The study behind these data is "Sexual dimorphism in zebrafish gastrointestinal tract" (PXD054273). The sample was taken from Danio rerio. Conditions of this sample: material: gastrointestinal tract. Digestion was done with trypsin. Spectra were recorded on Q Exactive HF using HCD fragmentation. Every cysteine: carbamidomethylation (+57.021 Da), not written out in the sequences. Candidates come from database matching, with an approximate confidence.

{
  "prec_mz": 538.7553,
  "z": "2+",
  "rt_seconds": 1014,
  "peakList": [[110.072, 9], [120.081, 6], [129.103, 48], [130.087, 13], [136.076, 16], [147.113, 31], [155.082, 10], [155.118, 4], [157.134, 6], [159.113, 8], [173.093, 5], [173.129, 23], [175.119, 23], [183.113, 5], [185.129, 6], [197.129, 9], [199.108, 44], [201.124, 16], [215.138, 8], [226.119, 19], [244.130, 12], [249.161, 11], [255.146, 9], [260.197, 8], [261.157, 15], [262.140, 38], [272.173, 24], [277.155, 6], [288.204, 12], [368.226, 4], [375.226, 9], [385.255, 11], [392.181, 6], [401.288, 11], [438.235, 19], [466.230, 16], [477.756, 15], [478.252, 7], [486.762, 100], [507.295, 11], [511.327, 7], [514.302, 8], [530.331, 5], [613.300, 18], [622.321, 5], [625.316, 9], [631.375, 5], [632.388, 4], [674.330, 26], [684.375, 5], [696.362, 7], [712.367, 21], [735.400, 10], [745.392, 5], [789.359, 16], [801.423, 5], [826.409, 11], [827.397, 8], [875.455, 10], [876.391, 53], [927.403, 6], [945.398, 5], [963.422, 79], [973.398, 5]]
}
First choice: ISSDCELPR
Probability correct: 0.99
PTMs: only the fixed ones; Chemical formula: C43H73N13O17S; Theoretical neutral mass: 1075.4968 Da; Precursor error: -0.7 ppm; Matched intensity: 30%; Bonds covered: 8 of 8; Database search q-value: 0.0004; Protein: Sodium channel protein type 4 subunit alpha B (scn4ab, Q20JQ7); Residues: 723-731; Measured neutral mass: 1075.496 Da; Residues whose order the peaks leave open: none
Marked peaks:
- y8, 963.422
- y7, 876.391
- y5, 674.330
- y2, 272.173
- a2, 173.129
- y1, 175.119
- y6, 789.359
- b2, 201.124
- y3, 385.255
- y2-NH3, 255.146
- y4, 514.302
- b2-H2O, 183.113
- y3-NH3, 368.226